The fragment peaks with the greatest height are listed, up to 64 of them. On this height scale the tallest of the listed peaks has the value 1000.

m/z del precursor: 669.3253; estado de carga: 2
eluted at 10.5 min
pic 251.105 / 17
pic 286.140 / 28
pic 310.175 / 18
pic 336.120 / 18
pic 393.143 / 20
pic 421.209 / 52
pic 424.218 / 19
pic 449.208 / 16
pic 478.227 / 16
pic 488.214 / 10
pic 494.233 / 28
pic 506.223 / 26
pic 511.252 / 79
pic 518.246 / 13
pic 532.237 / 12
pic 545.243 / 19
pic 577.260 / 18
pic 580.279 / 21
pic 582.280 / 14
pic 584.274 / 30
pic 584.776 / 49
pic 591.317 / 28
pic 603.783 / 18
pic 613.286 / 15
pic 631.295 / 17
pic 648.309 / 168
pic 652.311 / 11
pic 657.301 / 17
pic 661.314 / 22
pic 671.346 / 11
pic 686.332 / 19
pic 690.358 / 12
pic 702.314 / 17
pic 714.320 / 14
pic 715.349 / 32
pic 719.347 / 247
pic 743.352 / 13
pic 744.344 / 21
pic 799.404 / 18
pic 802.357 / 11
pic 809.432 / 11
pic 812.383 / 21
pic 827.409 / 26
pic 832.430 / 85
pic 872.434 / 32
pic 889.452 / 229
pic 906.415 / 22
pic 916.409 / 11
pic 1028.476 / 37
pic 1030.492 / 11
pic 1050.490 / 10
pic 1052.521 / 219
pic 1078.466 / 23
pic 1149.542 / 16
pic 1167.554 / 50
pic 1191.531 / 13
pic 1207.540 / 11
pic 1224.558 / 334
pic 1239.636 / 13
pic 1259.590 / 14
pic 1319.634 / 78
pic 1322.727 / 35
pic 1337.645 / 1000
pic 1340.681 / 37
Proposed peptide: IGDYGLAHSNYK
Probability: 99%
Other contenders: none found
Modifications: none; Chemical formula: C60H88N16O19; Monoisotopic mass: 1336.6412 Da; Source protein: Serine/threonine-protein kinase LMTK3 (Lmtk3, Q5XJV6); Position in protein: 282-293; Organism: Mus musculus; Precursor neutral mass: 1336.636 Da
Explained peaks:
* 310.18 = y2
* 424.22 = y3
* 511.25 = y4
* 648.31 = y5
* 719.35 = y6
* 832.43 = y7
* 889.45 = y8
* 1052.52 = y9
* 1167.55 = y10
* 584.27 = y10²⁺
* 1224.56 = y11
* 286.14 = b3
* 449.21 = b4
* 506.22 = b5
* 827.41 = b8
* 1028.48 = b10
* 1191.53 = b11
* 494.23 = y4-NH3
* 702.31 = y6-NH3
* 872.43 = y8-NH3
* 518.25 = y9-NH3²⁺
* 1149.54 = y10-H2O
* 1207.54 = y11-NH3
* 603.78 = y11-H2O²⁺
* 488.21 = b5-H2O
* 421.21 = a4
* 478.23 = a5
* 799.40 = a8
* 1337.65 = parent
* 336.12 = internal GDY
* 393.14 = internal GDYG

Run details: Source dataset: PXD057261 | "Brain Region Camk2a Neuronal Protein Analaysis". The sample material stems from Mus musculus. Sample conditions: extract: BONCAT-labelled protein enrichment (DBCO beads). Digest: trypsin. Spectra from timsTOF Pro.